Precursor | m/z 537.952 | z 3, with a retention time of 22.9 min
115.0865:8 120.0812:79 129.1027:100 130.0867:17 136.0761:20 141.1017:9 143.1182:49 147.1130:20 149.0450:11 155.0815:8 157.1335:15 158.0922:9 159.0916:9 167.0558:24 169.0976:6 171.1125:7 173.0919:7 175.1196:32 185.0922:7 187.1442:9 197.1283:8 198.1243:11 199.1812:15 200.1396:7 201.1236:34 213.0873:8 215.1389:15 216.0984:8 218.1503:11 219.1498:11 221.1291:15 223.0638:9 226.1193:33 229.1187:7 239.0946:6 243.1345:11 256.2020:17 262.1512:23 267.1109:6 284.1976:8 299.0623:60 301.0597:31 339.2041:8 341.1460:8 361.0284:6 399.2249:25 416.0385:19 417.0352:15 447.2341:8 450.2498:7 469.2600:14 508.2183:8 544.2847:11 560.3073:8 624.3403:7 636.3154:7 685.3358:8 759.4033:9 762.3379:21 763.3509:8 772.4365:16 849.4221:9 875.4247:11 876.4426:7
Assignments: 147.1130 y_1 +K; 447.2341 y_3 +HY; 762.3379 y_6 +GEE; 875.4247 y_7 +I; 171.1125 b_1 +[+57.0215]-I; 284.1976 b_2 +L; 399.2249 b_3 +D; 624.3403 b_5 +PQ; 129.1027 y_1-H2O; 130.0867 y_1-NH3; 143.1182 a_1; 256.2020 a_2; 339.2041 int(PQI); 341.1460 int(DPQ); 136.0761 imm Y
Call: [+57.0215]-ILDPQIIGEEHYK - likely
Precursor neutral mass: 1610.834 Da

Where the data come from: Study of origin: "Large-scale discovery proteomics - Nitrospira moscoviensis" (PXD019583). The sample was taken from Nitrospira moscoviensis. Sample details: strain: M-1; genome: NZ_CP011801.1; material: cells; medium: NOB mineral salts medium with nitrite; setting: membrane bioreactor, steady state; extract: membrane protein fraction (DDM solubilised). The peptides result from digestion with trypsin. Instrument | Q Exactive.